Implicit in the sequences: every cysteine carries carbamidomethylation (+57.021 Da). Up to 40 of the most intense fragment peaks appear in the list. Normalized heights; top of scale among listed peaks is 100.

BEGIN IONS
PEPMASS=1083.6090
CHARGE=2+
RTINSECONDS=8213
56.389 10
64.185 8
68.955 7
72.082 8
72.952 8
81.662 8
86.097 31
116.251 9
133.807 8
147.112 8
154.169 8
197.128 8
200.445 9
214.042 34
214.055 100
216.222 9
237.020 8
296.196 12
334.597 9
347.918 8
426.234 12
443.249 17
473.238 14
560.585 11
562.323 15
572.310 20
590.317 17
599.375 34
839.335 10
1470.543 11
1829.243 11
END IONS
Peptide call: LTVEFPNTIPVENIPLLEK
Est. probability: 60%
Precursor neutral mass: 2165.203 Da
Identified fragments: imm. V 72.082; imm. L/I 86.097; y1 147.112; b2-H2O 197.128; b3-H2O 296.196; PNTI internal 426.234; b4 443.249; VEFP internal 473.238; a5 562.323; b5-H2O 572.310; b5 590.317; y5 599.375

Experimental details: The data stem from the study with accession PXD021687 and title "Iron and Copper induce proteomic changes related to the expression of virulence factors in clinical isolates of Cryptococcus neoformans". The biological material was derived from Cryptococcus neoformans VNI. The sample: strain: clinical isolate 2807 (VNI); material: cytoplasmic protein extract of yeast cells; medium: minimal medium. Enzyme: trypsin. Spectra from Q Exactive HF.